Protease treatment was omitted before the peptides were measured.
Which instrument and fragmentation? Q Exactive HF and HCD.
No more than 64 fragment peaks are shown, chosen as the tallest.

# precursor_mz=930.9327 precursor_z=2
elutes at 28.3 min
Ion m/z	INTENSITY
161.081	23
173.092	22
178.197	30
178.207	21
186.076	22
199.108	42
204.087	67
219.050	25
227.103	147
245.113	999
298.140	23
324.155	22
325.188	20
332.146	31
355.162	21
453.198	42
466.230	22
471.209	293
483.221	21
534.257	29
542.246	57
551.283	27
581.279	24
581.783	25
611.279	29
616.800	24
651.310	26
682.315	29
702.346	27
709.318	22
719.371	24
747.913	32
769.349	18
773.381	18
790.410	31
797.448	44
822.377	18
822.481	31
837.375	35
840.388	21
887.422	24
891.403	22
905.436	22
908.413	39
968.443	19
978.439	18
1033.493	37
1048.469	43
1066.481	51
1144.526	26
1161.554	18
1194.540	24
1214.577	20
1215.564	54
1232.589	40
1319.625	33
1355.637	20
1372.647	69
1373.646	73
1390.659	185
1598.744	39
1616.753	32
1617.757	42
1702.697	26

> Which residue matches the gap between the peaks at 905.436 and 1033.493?
Delta = 128.057; match: glutamine (Q) (residue mass 128.059).

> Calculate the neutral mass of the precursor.
1859.851 Da = 2 × (m/z − 1.00728).

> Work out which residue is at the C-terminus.
The residue is glutamate (E).

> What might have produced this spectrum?
QPVPEPAADQQASAPEPE
Probability correct: 0.99

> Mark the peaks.
245.113  y2
471.209  y4
1390.659  b14
227.103  y2-H2O
1373.646  b14-H2O isotope
1372.647  b14-H2O
542.246  y5
1215.564  b12-NH3
453.198  y4-H2O
1617.757  b16 isotope
1232.589  b12
1598.744  b16-H2O
1033.493  b10
1319.625  b13
1616.753  b16
790.410  b8
534.257  b5-NH3
611.279  internal PAADQQ
702.346  b7-NH3
551.283  b5
1144.526  b11-NH3
719.371  b7
887.422  b9-H2O
298.140  internal EPA
324.155  internal PEP
466.230  internal PEPAA
905.436  b9
355.162  internal PAAD
483.221  internal PAADQ
325.188  b3
1214.577  b12-H2O
1161.554  b11
773.381  b8-NH3

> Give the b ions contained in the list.
b3, b5, b7, b8, b9, b10, b11, b12, b13, b14 and b16.